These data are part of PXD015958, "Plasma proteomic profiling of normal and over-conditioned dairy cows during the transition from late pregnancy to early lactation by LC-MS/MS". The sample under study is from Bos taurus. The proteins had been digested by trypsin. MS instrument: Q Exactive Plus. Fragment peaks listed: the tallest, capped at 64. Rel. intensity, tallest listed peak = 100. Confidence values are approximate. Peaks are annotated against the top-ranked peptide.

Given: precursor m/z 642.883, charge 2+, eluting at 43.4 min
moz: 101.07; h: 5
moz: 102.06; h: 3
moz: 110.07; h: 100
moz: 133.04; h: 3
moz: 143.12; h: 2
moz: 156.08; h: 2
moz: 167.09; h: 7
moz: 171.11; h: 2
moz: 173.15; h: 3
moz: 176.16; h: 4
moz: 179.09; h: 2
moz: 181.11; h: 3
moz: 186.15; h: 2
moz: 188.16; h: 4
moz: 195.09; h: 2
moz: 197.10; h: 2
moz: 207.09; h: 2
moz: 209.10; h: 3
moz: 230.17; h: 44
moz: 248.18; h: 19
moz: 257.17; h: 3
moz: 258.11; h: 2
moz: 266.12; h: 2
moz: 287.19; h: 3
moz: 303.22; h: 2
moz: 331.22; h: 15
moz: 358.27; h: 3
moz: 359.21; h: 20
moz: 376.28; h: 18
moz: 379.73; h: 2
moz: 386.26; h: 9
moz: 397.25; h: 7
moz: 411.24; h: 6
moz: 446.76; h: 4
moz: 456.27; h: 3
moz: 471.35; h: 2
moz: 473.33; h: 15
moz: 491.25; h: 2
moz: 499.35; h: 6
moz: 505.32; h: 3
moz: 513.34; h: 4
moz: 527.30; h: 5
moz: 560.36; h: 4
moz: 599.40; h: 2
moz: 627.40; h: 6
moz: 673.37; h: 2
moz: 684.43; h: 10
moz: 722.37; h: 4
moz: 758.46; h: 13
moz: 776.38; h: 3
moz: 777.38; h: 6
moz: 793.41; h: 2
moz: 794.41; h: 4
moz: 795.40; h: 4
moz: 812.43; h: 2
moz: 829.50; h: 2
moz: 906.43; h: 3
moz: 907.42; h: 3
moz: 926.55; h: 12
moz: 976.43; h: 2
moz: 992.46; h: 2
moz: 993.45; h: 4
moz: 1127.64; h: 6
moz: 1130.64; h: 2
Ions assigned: 376.28 y1 | 473.33 y2 | 560.36 y3 | 758.46 y5 | 379.73 y5 2+ | 829.50 y6 | 926.55 y7 | 359.21 b1 | 456.27 b2 | 527.30 b3 | 812.43 b6 | 358.27 y1-H2O | 331.22 a1 | 102.06 immonium E | 230.17 tag ion
First choice: [TMT6plex]-EPAPTSPK[TMT6plex]
P(correct): 99%
Formula: C52[13C]8H99N11[15N]2O17 | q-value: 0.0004